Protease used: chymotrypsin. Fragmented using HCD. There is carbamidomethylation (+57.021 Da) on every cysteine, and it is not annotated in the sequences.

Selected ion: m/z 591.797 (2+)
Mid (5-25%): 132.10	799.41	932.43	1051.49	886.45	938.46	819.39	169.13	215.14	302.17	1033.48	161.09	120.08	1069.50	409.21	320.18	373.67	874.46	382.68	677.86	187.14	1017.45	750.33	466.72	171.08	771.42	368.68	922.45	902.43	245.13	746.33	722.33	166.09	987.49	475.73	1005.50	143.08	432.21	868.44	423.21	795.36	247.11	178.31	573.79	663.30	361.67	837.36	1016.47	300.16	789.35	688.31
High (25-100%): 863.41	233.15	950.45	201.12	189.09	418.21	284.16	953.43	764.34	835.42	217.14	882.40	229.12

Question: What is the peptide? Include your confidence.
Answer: IMDRM[Oxidation]TVSTL [confident, 99%]

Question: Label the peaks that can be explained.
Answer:
132.10  y(1)
161.09  int ST-CO
171.08  int ST-H2O
189.09  int ST
201.12  int TV
215.14  y(2)-H2O
217.14  a(2)
233.15  y(2)
245.13  b(2)
302.17  y(3)-H2O
320.18  y(3)
373.67  b(6)-H2O(2+)
382.68  b(6)(2+)
423.21  b(7)-H2O(2+)
432.21  b(7)(2+)
466.72  b(8)-H2O(2+)
475.73  b(8)(2+)
663.30  b(5)
746.33  b(6)-H2O
764.34  b(6)
799.41  b(7)-CH4SO
835.42  a(7)
863.41  b(7)
874.46  y(8)-CH4SO
886.45  b(8)-CH4SO
922.45  a(8)
932.43  b(8)-H2O
938.46  y(8)
950.45  b(8)
987.49  b(9)-CH4SO
1005.50  y(9)-CH4SO
1033.48  b(9)-H2O
1051.49  b(9)
1069.50  y(9)

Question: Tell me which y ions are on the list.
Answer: y1, y2, y3, y8 and y9.

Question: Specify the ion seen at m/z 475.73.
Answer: The signal at m/z 475.73 is annotated b(8)(2+): the first 8 residues (IMDRMTVS), charge 2+.

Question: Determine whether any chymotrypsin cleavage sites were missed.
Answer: Count: 0.

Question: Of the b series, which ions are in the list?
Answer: b2, b5, b6, b7, b8 and b9.